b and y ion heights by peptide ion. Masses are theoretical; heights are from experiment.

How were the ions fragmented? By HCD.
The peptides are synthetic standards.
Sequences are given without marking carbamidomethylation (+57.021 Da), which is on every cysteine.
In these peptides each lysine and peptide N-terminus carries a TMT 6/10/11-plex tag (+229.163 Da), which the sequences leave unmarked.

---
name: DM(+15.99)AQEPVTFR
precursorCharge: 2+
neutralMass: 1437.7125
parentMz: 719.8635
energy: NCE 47
Mz: [175.119, 322.187, 345.197, 423.235, 492.233, 522.303, 563.270, 619.356, 691.328, 748.399, 820.371, 876.457, 947.495]
h: [1000, 290, 830, 120, 90, 30, 70, 630, 60, 40, 50, 30, 120]
assignment: ["y(1)", "y(2)", "b(1)", "y(3)", "b(2)", "y(4)", "b(3)", "y(5)", "b(4)", "y(6)", "b(5)", "y(7)", "y(8)"]

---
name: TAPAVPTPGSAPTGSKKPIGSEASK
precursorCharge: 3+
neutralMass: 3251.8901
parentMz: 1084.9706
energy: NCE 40
Mz: [331.218, 376.276, 402.255, 463.308, 499.308, 534.345, 570.345, 669.413, 750.419, 807.441, 866.550, 867.514, 920.525, 938.577, 1017.578, 1037.627, 1073.146, 1116.662, 1145.173, 1193.699, 1292.749, 1374.836]
h: [590, 200, 800, 100, 100, 170, 1000, 620, 60, 250, 50, 130, 40, 60, 490, 280, 70, 90, 60, 450, 190, 90]
assignment: ["b(1)", "y(1)", "b(2)", "y(2)", "b(3)", "y(3)", "b(4)", "b(5)", "y(5)", "y(6)", "y(10) 2+", "b(7)", "y(7)", "y(12) 2+", "y(8)", "y(14) 2+", "y(15) 2+", "y(16) 2+", "y(17) 2+", "y(18) 2+", "y(20) 2+", "y(9)"]

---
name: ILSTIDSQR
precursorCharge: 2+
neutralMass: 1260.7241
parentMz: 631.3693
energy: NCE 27
Mz: [175.119, 303.178, 343.254, 390.210, 456.338, 543.370, 618.321, 644.418, 757.502, 806.400, 872.529, 919.484, 959.561, 1087.620]
h: [200, 20, 320, 1000, 140, 60, 20, 70, 60, 80, 400, 160, 30, 40]
assignment: ["y(1)", "y(2)", "b(1)", "y(3)", "b(2)", "b(3)", "y(5)", "b(4)", "b(5)", "y(7)", "b(6)", "y(8)", "b(7)", "b(8)"]

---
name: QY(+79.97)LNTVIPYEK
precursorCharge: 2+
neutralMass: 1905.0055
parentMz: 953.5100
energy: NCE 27
Mz: [358.229, 376.276, 505.318, 601.258, 668.382, 714.343, 765.434, 828.385, 878.518, 929.433, 977.587, 1028.502, 1078.635, 1141.586, 1192.677]
h: [150, 280, 90, 50, 30, 80, 1000, 50, 210, 50, 30, 120, 20, 390, 40]
assignment: ["b(1)", "y(1)", "y(2)", "b(2)", "y(3)", "b(3)", "y(4)", "b(4)", "y(5)", "b(5)", "y(6)", "b(6)", "y(7)", "b(7)", "y(8)"]

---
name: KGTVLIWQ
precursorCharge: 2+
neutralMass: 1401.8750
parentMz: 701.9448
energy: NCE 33
Mz: [147.076, 333.156, 422.786, 446.240, 479.328, 535.871, 587.428, 628.910, 745.497, 844.566, 957.650, 1070.734, 1256.813]
h: [120, 270, 170, 10, 830, 1000, 20, 190, 20, 50, 130, 150, 10]
assignment: ["y(1)", "y(2)", "b(4) 2+", "y(3)", "b(5) 2+", "b(6) 2+", "b(1)", "b(7) 2+", "b(3)", "b(4)", "b(5)", "b(6)", "b(7)"]

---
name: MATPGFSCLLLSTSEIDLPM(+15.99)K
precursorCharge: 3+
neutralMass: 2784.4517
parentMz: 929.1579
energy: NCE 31
Mz: [310.686, 367.228, 376.276, 432.248, 533.295, 620.364, 687.370, 733.448, 834.438, 848.475, 921.470, 961.559, 1081.501, 1090.602, 1177.634, 1194.585, 1278.681, 1307.669, 1365.713, 1420.753, 1478.797, 1507.785]
h: [100, 20, 170, 40, 250, 1000, 100, 210, 210, 340, 120, 170, 240, 110, 120, 280, 120, 290, 170, 200, 50, 60]
assignment: ["y(3) 2+", "y(4) 2+", "y(1)", "b(2)", "b(3)", "y(3)", "b(5)", "y(4)", "b(6)", "y(5)", "b(7)", "y(6)", "b(8)", "y(7)", "y(8)", "b(9)", "y(9)", "b(10)", "y(10)", "b(11)", "y(11)", "b(12)"]

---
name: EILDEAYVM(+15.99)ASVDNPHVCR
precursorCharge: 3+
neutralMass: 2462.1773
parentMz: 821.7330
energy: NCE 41
Mz: [175.119, 286.142, 334.668, 335.150, 359.213, 434.218, 472.297, 571.277, 585.381, 668.330, 700.408, 782.373, 829.450, 897.400, 900.488, 996.468, 1063.551, 1083.500, 1154.537]
h: [260, 70, 50, 120, 290, 180, 320, 120, 260, 350, 730, 510, 860, 190, 1000, 90, 260, 140, 130]
assignment: ["y(1)", "y(4) 2+", "y(5) 2+", "y(2)", "b(1)", "y(3)", "b(2)", "y(4)", "b(3)", "y(5)", "b(4)", "y(6)", "b(5)", "y(7)", "b(6)", "y(8)", "b(7)", "y(9)", "y(10)"]

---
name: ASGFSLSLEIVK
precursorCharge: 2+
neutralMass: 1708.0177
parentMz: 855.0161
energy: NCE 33
Mz: [301.207, 376.276, 388.239, 445.261, 475.344, 588.428, 592.329, 679.361, 717.471, 792.445, 830.555, 879.477, 917.587, 992.561, 1030.671, 1117.703, 1121.604, 1234.688, 1264.771, 1321.793, 1333.756, 1408.825]
h: [360, 1000, 240, 160, 470, 380, 310, 350, 250, 270, 150, 360, 410, 170, 130, 210, 540, 250, 90, 140, 280, 170]
assignment: ["b(1)", "y(1)", "b(2)", "b(3)", "y(2)", "y(3)", "b(4)", "b(5)", "y(4)", "b(6)", "y(5)", "b(7)", "y(6)", "b(8)", "y(7)", "y(8)", "b(9)", "b(10)", "y(9)", "y(10)", "b(11)", "y(11)"]

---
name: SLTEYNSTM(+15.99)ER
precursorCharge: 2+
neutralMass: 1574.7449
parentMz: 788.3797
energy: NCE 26
Mz: [175.119, 304.162, 317.202, 430.286, 451.197, 531.334, 552.245, 660.377, 823.440, 916.383, 937.483, 1024.515, 1045.426, 1125.562, 1146.473, 1259.557, 1401.641]
h: [1000, 120, 630, 590, 40, 380, 90, 840, 350, 500, 310, 250, 210, 250, 350, 240, 350]
assignment: ["y(1)", "y(2)", "b(1)", "b(2)", "y(3)", "b(3)", "y(4)", "b(4)", "b(5)", "y(7)", "b(6)", "b(7)", "y(8)", "b(8)", "y(9)", "y(10)", "b(10)"]

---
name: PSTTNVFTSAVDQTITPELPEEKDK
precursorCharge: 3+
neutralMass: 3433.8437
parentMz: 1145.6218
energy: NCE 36
Mz: [376.276, 414.255, 489.305, 491.303, 515.303, 602.353, 616.350, 658.895, 723.416, 730.393, 771.943, 822.466, 829.462, 848.561, 879.008, 929.532, 976.530, 1077.578, 1106.646, 1164.610, 1203.698, 1235.647, 1316.783, 1334.715, 1445.825, 1449.742, 1542.878, 1577.801, 1643.926, 1678.849, 1757.010]
h: [340, 50, 30, 60, 50, 270, 80, 140, 40, 510, 530, 290, 920, 160, 40, 30, 630, 390, 40, 280, 960, 390, 230, 390, 100, 390, 1000, 100, 260, 40, 70]
assignment: ["y(1)", "b(2)", "y(4) 2+", "y(2)", "b(3)", "y(6) 2+", "b(4)", "y(7) 2+", "y(8) 2+", "b(5)", "y(9) 2+", "y(10) 2+", "b(6)", "y(3)", "y(11) 2+", "y(12) 2+", "b(7)", "b(8)", "y(5)", "b(9)", "y(6)", "b(10)", "y(7)", "b(11)", "y(8)", "b(12)", "y(9)", "b(13)", "y(10)", "b(14)", "y(11)"]

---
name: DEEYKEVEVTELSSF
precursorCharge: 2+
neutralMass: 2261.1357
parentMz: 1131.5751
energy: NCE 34
Mz: [166.086, 253.118, 340.150, 345.197, 474.240, 603.282, 676.361, 740.882, 766.346, 790.416, 840.940, 905.462, 962.004, 1005.520, 1049.036, 1123.604, 1252.646, 1351.715, 1480.757, 1579.826]
h: [50, 60, 30, 130, 70, 100, 270, 1000, 50, 520, 450, 1000, 300, 140, 30, 40, 70, 40, 70, 20]
assignment: ["y(1)", "y(2)", "y(3)", "b(1)", "b(2)", "b(3)", "b(7) 2+", "b(8) 2+", "b(4)", "b(9) 2+", "b(10) 2+", "b(11) 2+", "b(12) 2+", "b(13) 2+", "b(14) 2+", "b(5)", "b(6)", "b(7)", "b(8)", "b(9)"]